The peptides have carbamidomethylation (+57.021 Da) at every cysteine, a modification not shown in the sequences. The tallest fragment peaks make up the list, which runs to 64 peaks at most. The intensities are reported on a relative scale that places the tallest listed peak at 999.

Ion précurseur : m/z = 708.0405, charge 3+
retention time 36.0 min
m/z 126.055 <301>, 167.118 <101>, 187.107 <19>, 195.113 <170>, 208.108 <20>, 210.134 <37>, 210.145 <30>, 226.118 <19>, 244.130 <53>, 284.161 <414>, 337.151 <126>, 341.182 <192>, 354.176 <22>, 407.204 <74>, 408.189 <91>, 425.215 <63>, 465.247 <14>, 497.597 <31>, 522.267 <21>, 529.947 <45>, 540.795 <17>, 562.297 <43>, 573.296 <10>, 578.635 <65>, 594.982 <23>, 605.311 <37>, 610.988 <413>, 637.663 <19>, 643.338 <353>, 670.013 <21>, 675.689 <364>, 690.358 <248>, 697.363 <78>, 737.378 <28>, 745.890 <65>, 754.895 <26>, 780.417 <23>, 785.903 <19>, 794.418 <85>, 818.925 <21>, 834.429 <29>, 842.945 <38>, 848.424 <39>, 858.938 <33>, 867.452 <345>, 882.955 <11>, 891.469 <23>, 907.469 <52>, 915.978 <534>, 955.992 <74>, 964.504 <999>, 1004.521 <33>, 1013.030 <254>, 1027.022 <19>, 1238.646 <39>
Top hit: PPPPPQGGRPHRPPQGQPPQ (near certain)
Modified residues: none
Monoisotopic mass: 2121.0980 Da
Precursor mass error: +0.8 ppm
Intensity explained: 66%
Backbone bonds with an ion: 11 of 19
Protein match: Basic salivary proline-rich protein 3 (PRB3, Q04118)
Residues: 332-351
Species: Homo sapiens
Fragment annotation:
m/z 126.055 <301> <unknown>, 167.118 <101> <a2>, 187.107 <19> <unknown>, 195.113 <170> <b2>, 208.108 <20> <unknown>, 210.134 <37> <unknown>, 210.145 <30> <unknown>, 226.118 <19> <y2-H2O>, 244.130 <53> <y2>, 284.161 <414> <unknown>, 337.151 <126> <unknown>, 341.182 <192> <y3>, 354.176 <22> <unknown>, 407.204 <74> <unknown>, 408.189 <91> <unknown>, 425.215 <63> <unknown>, 465.247 <14> <unknown>, 497.597 <31> <unknown>, 522.267 <21> <unknown>, 529.947 <45> <unknown>, 540.795 <17> <unknown>, 562.297 <43> <unknown>, 573.296 <10> <unknown>, 578.635 <65> <unknown>, 594.982 <23> <unknown>, 605.311 <37> <unknown>, 610.988 <413> <y17(3+)>, 637.663 <19> <unknown>, 643.338 <353> <y18(3+)>, 670.013 <21> <unknown>, 675.689 <364> <y19(3+)>, 690.358 <248> <unknown>, 697.363 <78> <unknown>, 737.378 <28> <unknown>, 745.890 <65> <unknown>, 754.895 <26> <y14(2+)>, 780.417 <23> <unknown>, 785.903 <19> <unknown>, 794.418 <85> <unknown>, 818.925 <21> <y15(2+)>, 834.429 <29> <unknown>, 842.945 <38> <unknown>, 848.424 <39> <y8>, 858.938 <33> <y16-NH3(2+)>, 867.452 <345> <y16(2+)>, 882.955 <11> <b17-NH3(2+)>, 891.469 <23> <b17(2+)>, 907.469 <52> <y17-NH3(2+)>, 915.978 <534> <y17(2+)>, 955.992 <74> <y18-NH3(2+)>, 964.504 <999> <y18(2+)>, 1004.521 <33> <y9>, 1013.030 <254> <y19(2+)>, 1027.022 <19> <unknown>, 1238.646 <39> <y11>

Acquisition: Organism of origin: Homo sapiens. Conditions of this sample: material: stimulated saliva; extract: LysC and trypsin digest; method: nano-LC C18 reversed phase, Q Exactive HF, top12 DDA HCD. The peptide ions were fragmented by HCD.